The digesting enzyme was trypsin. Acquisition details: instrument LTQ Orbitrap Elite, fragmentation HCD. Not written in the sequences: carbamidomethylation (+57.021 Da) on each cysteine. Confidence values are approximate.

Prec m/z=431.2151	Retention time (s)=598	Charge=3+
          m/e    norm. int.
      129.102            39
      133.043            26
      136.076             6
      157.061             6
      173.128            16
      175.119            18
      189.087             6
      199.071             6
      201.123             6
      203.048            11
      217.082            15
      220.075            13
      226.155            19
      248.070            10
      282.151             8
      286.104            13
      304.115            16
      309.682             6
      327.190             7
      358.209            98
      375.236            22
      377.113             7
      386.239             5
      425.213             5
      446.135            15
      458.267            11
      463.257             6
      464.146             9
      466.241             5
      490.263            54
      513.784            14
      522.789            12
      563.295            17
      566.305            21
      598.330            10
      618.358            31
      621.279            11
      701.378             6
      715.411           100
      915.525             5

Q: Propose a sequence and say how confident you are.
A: CSESIPKDSLR - confident

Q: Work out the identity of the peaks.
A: a1 (133.043); internal SI-CO (173.128); y1 (175.119); internal SE-CO (189.087); internal SE-H2O (199.071); internal SI (201.123); internal SE (217.082); a2 (220.075); internal PK (226.155); b2 (248.070); internal SES-H2O (286.104); internal SES (304.115); y5++ (309.682); y6++ (358.209); y3 (375.236); b3 (377.113); prec-H2O+++ (425.213); b4-H2O (446.135); y8++ (458.267); b4 (464.146); y4 (490.263); y9-H2O++ (513.784); y9++ (522.789); y10++ (566.305); y5 (618.358); y6 (715.411); y8 (915.525)

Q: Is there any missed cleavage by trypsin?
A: Missed sites: 1, after K7.

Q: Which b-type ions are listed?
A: b2, b3 and b4.

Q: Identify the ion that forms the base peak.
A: m/z 715.411 represents y6, namely the last 6 residues (PKDSLR), charge 1+.

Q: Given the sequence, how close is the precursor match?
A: The expected m/z is 431.2152, making the error -0.3 ppm.